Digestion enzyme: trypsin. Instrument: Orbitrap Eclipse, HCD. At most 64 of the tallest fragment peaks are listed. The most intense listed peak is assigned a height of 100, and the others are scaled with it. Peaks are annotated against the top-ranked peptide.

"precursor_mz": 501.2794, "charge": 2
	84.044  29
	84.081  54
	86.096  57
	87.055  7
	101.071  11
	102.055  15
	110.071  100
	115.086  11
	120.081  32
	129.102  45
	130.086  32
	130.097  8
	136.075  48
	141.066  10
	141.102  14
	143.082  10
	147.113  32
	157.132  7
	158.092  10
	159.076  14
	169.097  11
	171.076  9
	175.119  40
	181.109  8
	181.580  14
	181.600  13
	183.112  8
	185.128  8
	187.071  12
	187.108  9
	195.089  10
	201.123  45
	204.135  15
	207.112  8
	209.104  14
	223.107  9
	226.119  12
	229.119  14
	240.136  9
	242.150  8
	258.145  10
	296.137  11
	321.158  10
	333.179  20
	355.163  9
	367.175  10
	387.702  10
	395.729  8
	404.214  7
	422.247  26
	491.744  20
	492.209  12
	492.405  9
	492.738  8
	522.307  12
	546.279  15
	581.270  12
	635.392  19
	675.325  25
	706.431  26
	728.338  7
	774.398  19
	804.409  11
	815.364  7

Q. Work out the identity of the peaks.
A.
86.096: Imm-L/I
110.071: Imm-H
136.075: Imm-Y
141.066: b2-H2O
158.092: y1-NH3
159.076: b2
175.119: y1
296.137: b3
321.158: y2-NH3
367.175: b4
422.247: y7(2+)
522.307: y4
635.392: y5
706.431: y6

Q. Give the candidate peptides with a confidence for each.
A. {"TGHALALYR": "secure"}